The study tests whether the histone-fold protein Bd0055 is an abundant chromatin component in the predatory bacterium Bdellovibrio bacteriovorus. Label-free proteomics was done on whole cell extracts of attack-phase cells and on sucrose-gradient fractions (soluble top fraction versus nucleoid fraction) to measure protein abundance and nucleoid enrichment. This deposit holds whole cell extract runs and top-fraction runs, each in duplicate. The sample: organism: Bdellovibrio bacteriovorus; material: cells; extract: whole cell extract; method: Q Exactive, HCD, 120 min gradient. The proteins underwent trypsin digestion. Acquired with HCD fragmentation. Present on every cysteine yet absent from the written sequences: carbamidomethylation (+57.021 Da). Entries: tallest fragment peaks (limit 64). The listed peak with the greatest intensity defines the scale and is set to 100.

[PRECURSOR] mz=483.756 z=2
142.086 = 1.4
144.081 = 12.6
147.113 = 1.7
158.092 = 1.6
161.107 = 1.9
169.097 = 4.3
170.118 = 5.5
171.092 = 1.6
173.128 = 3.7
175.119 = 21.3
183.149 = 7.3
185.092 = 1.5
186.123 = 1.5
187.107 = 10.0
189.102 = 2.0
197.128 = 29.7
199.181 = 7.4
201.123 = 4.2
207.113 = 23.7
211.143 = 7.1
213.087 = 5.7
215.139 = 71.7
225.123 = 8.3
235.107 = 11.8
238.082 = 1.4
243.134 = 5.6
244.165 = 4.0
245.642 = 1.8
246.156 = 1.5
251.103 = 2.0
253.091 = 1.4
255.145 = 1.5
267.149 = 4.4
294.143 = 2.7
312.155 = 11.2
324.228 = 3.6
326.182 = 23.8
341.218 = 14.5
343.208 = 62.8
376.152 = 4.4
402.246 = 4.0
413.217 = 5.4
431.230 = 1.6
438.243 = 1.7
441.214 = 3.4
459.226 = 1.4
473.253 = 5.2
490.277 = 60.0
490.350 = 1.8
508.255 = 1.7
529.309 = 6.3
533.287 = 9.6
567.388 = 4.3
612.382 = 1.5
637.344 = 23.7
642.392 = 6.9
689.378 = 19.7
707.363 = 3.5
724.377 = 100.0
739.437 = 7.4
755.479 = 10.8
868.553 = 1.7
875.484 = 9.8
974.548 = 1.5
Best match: EISFFPAR
Confidence: firm
Runners-up: none
Modifications: none | Intensity explained: 65% | Neutral mass: 965.497 Da | Residues the ladder does not order: E1-I2
Identified fragments: 175.119: y1, 246.156: y2, 343.208: y3, 490.277: y4, 245.642: y4++, 637.344: y5, 724.377: y6, 243.134: b2, 158.092: y1-NH3, 326.182: y3-NH3, 473.253: y4-NH3, 225.123: b2-H2O, 312.155: b3-H2O, 459.226: b4-H2O, 215.139: a2, 169.097: internal PA, 173.128: internal IS-CO, 201.123: internal IS, 207.113: internal SF-CO, 235.107: internal SF